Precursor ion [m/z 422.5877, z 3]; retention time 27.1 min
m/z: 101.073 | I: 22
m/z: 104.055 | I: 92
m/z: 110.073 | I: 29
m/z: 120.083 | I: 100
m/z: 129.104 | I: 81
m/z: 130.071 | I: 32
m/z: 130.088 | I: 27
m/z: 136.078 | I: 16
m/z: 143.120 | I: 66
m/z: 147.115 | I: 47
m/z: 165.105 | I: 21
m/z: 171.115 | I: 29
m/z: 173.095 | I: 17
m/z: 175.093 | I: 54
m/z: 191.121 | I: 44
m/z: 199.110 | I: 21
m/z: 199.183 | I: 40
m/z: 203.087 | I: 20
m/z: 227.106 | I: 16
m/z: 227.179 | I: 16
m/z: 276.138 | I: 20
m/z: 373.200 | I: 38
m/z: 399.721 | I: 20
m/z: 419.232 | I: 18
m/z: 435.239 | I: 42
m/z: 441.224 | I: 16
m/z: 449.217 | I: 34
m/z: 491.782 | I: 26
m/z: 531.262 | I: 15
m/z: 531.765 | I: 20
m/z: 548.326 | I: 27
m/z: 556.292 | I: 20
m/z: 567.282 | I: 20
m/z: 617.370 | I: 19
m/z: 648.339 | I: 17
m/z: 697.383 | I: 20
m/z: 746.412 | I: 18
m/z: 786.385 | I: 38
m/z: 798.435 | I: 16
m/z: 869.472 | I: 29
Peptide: AVIIATGAEHRK
Estimated confidence: 0.99
Modified residues: none
Formula: C55H96N18O16
Theoretical neutral mass: 1264.7252 Da
Precursor error: +12.7 ppm
Intensity explained: 36%
Cleavages seen: 6 of 11
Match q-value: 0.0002
Protein match: Thioredoxin reductase (trxB, A0A1D2LGG2)
Location: 108-119
Species: Brochothrix thermosphacta
Explained peaks: imm. H = 110.073; y1-H2O+ = 129.104; y1-NH3+ = 130.088; a2+ = 143.120; y1+ = 147.115; b2+ = 171.115; y7++ = 399.721; y8++ = 435.239; y9++ = 491.782; y10++ = 548.326; y6+ = 697.383; y7+ = 798.435; y8+ = 869.472

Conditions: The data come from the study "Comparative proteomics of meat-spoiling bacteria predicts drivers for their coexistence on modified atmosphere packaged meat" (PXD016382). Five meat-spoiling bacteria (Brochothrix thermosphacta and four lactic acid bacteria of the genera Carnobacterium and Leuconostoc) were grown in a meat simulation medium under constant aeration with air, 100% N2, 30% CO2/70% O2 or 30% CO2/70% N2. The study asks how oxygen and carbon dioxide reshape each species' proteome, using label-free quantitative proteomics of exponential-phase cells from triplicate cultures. Recorded for this sample: material: bacterial cells; medium: meat simulation medium; time: exponential growth phase. The digesting enzyme was trypsin. Setup: Q Exactive HF-X, HCD.